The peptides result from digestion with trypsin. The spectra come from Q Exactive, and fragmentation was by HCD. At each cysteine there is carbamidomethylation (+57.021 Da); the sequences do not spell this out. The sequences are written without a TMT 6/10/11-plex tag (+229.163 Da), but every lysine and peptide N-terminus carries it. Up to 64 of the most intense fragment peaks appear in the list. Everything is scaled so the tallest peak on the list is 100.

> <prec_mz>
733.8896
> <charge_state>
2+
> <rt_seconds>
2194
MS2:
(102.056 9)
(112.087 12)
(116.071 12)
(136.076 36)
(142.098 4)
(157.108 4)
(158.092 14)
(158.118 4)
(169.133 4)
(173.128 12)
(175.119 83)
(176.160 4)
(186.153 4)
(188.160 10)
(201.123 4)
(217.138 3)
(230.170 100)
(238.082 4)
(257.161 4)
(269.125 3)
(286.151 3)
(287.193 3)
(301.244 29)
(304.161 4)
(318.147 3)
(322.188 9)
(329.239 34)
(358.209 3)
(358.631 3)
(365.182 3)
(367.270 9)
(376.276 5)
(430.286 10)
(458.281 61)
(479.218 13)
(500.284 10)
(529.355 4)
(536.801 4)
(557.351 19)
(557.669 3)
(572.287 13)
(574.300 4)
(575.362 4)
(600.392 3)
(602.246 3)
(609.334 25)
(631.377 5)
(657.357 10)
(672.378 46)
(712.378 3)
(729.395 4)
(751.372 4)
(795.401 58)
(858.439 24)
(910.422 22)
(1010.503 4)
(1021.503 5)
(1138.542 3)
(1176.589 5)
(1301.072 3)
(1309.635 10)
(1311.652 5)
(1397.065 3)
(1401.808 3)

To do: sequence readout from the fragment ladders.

Precursor m/z = 733.8896, charge = 2+, neutral mass = 1465.765 Da.

y series | from C-terminus | start H2O + H+ (19.018):
y1 175.119: +156.101 = R
y 609.334: +434.215 = a stretch that the mass alone does not identify
y 795.401: +186.067 = a gap (could be W, or A + D, or E + G, in either order)
y 910.422: +115.021 = tentatively D
y 1138.542: +228.120 = a gap (could be D + L/I, or E + V, in either order)
How far from the last y ion to MH+? 328.23 = V with the terminal +229.16

b-ion series, N-terminus onward, starting at 1.007 (a proton):
b1 329.239: +328.232 = V with the terminal +229.16
b2 458.281: +129.042 = E
b3 557.351: +99.070 = V
b4 672.378: +115.027 = tentatively D
b5 729.395: +57.017 = G
b6 858.439: +129.044 = E
b7 1021.503: +163.064 = Y

The complement of y 175.119 lies 271.16 from b 1021.503: a stretch that the mass alone does not identify

What the steps support is VEV[gap 115.027]GEY[gap 271.16]R; they leave the rest open.

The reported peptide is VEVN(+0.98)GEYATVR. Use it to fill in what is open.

- N(+0.98): calculated 115.027, observed 115.027
- ATV: calculated 271.153, observed 271.16
Its calculated mass is 1465.762 Da, and the precursor gives 1465.765.

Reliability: 0.99
Fragment matches: y1 175.119; y5 609.334; y7 795.401; y8 910.422; y10 1138.542; b1 329.239; b2 458.281; b3 557.351; b4 672.378; b5 729.395; b6 858.439; b7 1021.503; y1-H2O 157.108; y1-NH3 158.092; y2-NH3 257.161; y3-NH3 358.209; b5-NH3 712.378; a1 301.244; a2 430.286; a3 529.355; int. TV-CO 173.128; int. TV 201.123; imm(E) 102.056; imm(R-NH3) 112.087; imm(Y) 136.076; tag ion 230.170